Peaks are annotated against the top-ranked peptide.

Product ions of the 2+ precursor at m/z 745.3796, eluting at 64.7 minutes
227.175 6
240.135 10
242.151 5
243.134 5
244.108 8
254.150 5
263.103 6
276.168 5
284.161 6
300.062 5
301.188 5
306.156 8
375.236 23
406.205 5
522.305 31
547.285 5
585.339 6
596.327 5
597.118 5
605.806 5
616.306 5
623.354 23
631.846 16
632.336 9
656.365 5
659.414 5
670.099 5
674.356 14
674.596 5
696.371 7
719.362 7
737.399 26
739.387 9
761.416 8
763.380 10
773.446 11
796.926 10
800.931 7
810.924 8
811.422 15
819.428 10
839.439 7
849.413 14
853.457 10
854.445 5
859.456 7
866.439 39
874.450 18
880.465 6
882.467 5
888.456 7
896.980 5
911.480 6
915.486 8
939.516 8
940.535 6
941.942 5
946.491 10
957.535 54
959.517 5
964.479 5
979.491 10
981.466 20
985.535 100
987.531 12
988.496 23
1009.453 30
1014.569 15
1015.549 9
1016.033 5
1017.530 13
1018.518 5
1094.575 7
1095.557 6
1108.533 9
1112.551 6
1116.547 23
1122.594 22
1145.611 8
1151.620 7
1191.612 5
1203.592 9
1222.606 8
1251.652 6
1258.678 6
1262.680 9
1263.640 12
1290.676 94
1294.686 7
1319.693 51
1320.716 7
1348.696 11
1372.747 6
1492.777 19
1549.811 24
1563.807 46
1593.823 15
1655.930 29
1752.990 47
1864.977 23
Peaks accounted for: 375.24 y3, 616.31 b5, 763.38 b6, 874.45 y7, 988.50 y8, 1116.55 y9, 1263.64 y10
Rank 1: (ac)-ALFQNFNTHSLR (good, 90%)
Modified residues: acetylation on the N-terminus | Molecular formula: C67H100N20O19 | Calculated mass: 1488.7474 Da | Matched intensity: 8% | Bond coverage: 6 of 11 | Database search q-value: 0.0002 | Precursor neutral mass: 1488.745 Da | Residues the ladder does not order: A1-L2, N7-H9, S10-R12

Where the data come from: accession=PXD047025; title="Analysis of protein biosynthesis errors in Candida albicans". The sample comes from Candida albicans. The sample: strain: T0; genotype: wild type; material: cells; medium: YPD; time: exponential phase (OD 1.0-1.5). Proteins were proteolysed with trypsin. The mass spectrometer used for acquisition was Q Exactive.